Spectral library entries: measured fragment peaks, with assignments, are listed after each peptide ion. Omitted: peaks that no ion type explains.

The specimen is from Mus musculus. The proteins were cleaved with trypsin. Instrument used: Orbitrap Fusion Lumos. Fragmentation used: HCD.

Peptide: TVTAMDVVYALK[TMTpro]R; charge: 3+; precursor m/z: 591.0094
104.053 2 M immonium
145.097 9 int. TA-CO
173.092 7 int. TA
173.129 100 a2
175.119 5 y1
183.113 1 b2-H2O
201.124 25 b2
247.075 3 int. MD
284.161 6 b3-H2O
302.172 4 b3
305.215 1 whole tag
318.112 3 int. AMD
346.144 2 int. MDV
355.198 3 b4-H2O
396.275 1 y4^2+
419.160 6 int. TAMD
477.807 6 y5^2+
527.342 9 y6^2+
576.876 20 y7^2+
634.390 23 y8^2+
699.910 32 y9^2+
703.480 2 y3-NH3
720.508 2 y3
735.429 22 y10^2+
774.517 3 y4-NH3
776.947 2 y11-H2O^2+
785.953 67 y11^2+
791.545 4 y4
937.583 3 y5-NH3
954.608 9 y5
1036.651 2 y6-NH3
1053.676 7 y6
1152.742 2 y7
1267.776 3 y8
Certainty: 0.99

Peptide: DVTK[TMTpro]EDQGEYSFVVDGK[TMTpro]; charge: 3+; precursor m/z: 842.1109
101.071 7 Q immonium
120.081 20 F immonium
136.076 27 Y immonium
187.071 6 int. GE
187.108 19 a2
207.113 8 int. SF-CO
215.103 7 b2
219.149 10 int. FV-CO
235.108 12 int. SF
244.093 10 int. DQ
247.144 7 int. FV
305.215 26 whole tag
315.130 7 int. QGE
350.135 5 int. GEY
430.157 5 int. EDQG
451.321 27 y1
508.342 100 y2
516.348 6 int. TK[TMTpro]-H2O
534.358 15 int. TK[TMTpro]
562.354 8 int. K[TMTpro]E
589.305 6 b8^2+
605.363 6 y3-H2O
623.369 82 y3
653.824 5 b9^2+
654.327 6 b9^2+ 13C
663.397 8 int. TK[TMTpro]E
677.378 13 int. K[TMTpro]ED
722.437 75 y4
748.451 10 b4
778.428 19 int. TK[TMTpro]ED
805.434 5 int. K[TMTpro]EDQ
821.507 26 y5
877.495 24 b5
968.572 11 y6
992.520 30 b6
1055.608 10 y7
1120.581 11 b7
1177.606 7 b8
Certainty: 0.99

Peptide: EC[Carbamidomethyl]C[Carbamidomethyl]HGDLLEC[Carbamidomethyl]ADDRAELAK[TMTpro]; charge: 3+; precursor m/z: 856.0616
110.071 54 H immonium
270.102 23 int. C[Carbamidomethyl]H-CO
272.071 25 b2-H2O
290.081 27 b2
298.098 25 int. C[Carbamidomethyl]H
305.215 12 whole tag
310.115 18 int. HGD
450.111 20 b3
451.321 28 y1
470.145 11 int. C[Carbamidomethyl]HGD
496.315 37 y6^2+
522.359 23 y2
553.828 100 y7^2+
559.179 16 a4
569.160 17 b4-H2O
587.172 11 b4
626.182 11 b5-H2O
635.442 33 y3
644.192 15 b5
646.867 13 y9^2+
706.357 18 y16^3+
726.875 19 y10^2+
741.211 37 b6-H2O
759.218 42 b6
791.398 35 y11^2+
835.520 12 y5
847.938 45 y12^2+
850.057 37 precursor-H2O^3+
854.296 27 b7-H2O
872.302 37 b7
904.482 54 y13^2+
961.992 19 y14^2+
967.383 16 b8-H2O
985.387 26 b8
990.503 95 y15^2+
1059.036 31 y16^2+
1114.424 14 b9
Certainty: 0.99

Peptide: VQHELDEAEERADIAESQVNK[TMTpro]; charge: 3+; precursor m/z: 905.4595
110.072 97 H immonium
211.108 21 b2-NH3
216.098 12 int. SQ
228.135 19 b2
239.114 30 int. HE-CO
249.099 41 int. HE-H2O
266.126 8 int. QH
267.109 69 int. HE
305.215 23 whole tag
347.184 13 b3-H2O
362.183 23 int. HEL-H2O
365.194 69 b3
380.193 12 int. HEL
395.167 10 int. QHE
451.321 46 y1
466.241 8 a4
494.237 37 b4
495.218 17 int. HELD
565.364 100 y2
607.318 9 b5
664.433 44 y3
722.347 11 b6
761.840 11 b13^2+
767.930 11 y11^2+
792.495 9 y4
829.748 8 y19^3+
832.452 14 y12^2+
879.523 25 y5
932.496 16 y14^2+
988.504 9 y15-NH3^2+
997.013 29 y15^2+
1008.566 10 y6
1046.020 9 y16-NH3^2+
1054.528 21 y16^2+
1079.606 11 y7
1111.069 40 y17^2+
1167.077 17 y18-NH3^2+
1175.591 26 y18^2+
1176.092 50 y18^2+ 13C
1192.688 13 y8
1244.124 15 y19^2+
Certainty: 0.99

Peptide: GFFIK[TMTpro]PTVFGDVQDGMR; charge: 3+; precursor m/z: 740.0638
120.081 100 F immonium
171.113 8 int. PT-CO
175.119 11 y1
177.102 27 a2
181.097 13 int. PT-H2O
199.108 7 int. PT
205.097 18 b2
233.165 18 int. FI-CO
261.160 3 int. FI
280.166 7 int. PTV-H2O
298.177 6 int. PTV
305.215 54 whole tag
352.166 31 b3
363.181 50 y3
461.183 3 y4-NH3
478.208 3 y4
530.363 5 int. K[TMTpro]P
546.394 12 int. IK[TMTpro]
606.267 3 y5
617.292 4 int. PTVFGD
693.463 15 int. FIK[TMTpro]
705.334 29 y6
820.363 5 y7
877.384 19 y8
877.467 5 y13^2+
897.550 12 b5
1024.453 34 y9
1123.518 7 y10
1124.520 8 y10 13C
1224.560 7 y11
1303.605 6 y12-H2O
1304.608 6 y12-H2O 13C
1321.622 57 y12
Certainty: 0.99